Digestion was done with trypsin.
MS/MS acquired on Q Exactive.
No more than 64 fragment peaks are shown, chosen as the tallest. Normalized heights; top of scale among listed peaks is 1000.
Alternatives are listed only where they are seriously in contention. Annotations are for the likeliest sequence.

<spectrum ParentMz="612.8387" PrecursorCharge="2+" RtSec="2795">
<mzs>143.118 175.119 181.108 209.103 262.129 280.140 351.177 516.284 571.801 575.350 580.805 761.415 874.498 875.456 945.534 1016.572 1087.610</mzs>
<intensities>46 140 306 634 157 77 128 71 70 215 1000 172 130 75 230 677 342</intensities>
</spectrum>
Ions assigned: none made
Leading candidate: none found
Observed mass: 1223.663 Da